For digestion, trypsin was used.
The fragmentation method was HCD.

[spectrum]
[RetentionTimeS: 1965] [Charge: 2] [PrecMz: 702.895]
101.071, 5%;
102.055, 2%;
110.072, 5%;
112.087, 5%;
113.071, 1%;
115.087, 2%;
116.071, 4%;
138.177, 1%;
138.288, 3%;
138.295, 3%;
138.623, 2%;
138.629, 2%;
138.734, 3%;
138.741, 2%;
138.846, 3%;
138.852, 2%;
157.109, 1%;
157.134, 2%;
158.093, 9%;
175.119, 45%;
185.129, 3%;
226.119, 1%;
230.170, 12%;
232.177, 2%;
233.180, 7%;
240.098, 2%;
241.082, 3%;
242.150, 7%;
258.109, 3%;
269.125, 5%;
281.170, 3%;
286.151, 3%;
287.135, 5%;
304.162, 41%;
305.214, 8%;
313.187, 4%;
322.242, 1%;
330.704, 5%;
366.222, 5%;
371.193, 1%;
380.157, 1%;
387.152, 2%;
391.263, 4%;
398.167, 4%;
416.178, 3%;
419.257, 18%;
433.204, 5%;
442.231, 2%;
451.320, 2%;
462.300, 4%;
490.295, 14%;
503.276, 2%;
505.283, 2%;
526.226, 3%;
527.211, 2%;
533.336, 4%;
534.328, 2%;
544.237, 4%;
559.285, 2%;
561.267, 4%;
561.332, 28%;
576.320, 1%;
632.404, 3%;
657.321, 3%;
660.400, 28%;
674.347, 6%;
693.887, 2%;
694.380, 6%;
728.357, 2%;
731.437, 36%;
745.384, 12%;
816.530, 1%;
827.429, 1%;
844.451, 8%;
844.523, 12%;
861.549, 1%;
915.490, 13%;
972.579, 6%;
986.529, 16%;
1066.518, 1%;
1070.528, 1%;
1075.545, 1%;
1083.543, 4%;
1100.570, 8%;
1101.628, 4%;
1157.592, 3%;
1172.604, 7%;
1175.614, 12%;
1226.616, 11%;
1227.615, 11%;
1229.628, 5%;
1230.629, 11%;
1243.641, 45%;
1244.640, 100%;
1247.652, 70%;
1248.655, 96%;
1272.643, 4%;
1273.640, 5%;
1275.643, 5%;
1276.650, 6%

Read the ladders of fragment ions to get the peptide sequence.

Precursor neutral mass is 1403.775 Da (m/z 702.895, charge state 2+).

y-ion series, C-terminus onward, starting at 19.018 (water plus a proton):
y1 175.119: +156.101 = R
y2 304.162: +129.043 = E
y3 433.204: +129.042 = E
y4 561.267: +128.063 = Q
y5 674.347: +113.080 = L/I
y6 745.384: +71.037 = A
y7 844.451: +99.067 = V
y8 915.490: +71.039 = A
y9 986.529: +71.039 = A
Mass difference, last y ion to MH+: 418.25 = N with the terminal +304.21

b ladder, starting at 1.007 for a proton, read from the N-terminus:
b1 419.257: +418.250 = N with the terminal +304.21
b2 490.295: +71.038 = A
b3 561.332: +71.037 = A
b4 660.400: +99.068 = V
b5 731.437: +71.037 = A
b6 844.523: +113.086 = L/I
b7 972.579: +128.056 = Q
b8 1101.628: +129.049 = E
Interval from the last b ion to the full peptide (MH+ less H2O): 285.14 = a mass that would fit E + R, or V + W

The assignment is [+304.2071]-NAAVALQEER, and calculation gives its mass as 1403.769 Da. The ladders do not distinguish L from I.

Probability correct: 0.99
Fragment ions:
* 101.07 = immonium Q
* 102.06 = immonium E
* 112.09 = immonium R-NH3
* 157.11 = y1-H2O
* 158.09 = y1-NH3
* 175.12 = y1
* 242.15 = internal AAV
* 286.15 = y2-H2O
* 287.14 = y2-NH3
* 304.16 = y2
* 305.21 = whole tag
* 313.19 = internal ALQ
* 371.19 = internal LQE
* 387.15 = internal QEE
* 391.26 = a1
* 416.18 = y3-NH3
* 419.26 = b1
* 433.20 = y3
* 442.23 = internal ALQE
* 462.30 = a2
* 490.30 = b2
* 533.34 = a3
* 544.24 = y4-NH3
* 561.27 = y4
* 561.33 = b3
* 632.40 = a4
* 657.32 = y5-NH3
* 660.40 = b4
* 674.35 = y5
* 693.89 = p-H2O++
* 694.38 = p-NH3++
* 728.36 = y6-NH3
* 731.44 = b5
* 745.38 = y6
* 816.53 = a6
* 827.43 = y7-NH3
* 844.45 = y7
* 844.52 = b6
* 915.49 = y8
* 972.58 = b7
* 986.53 = y9
* 1101.63 = b8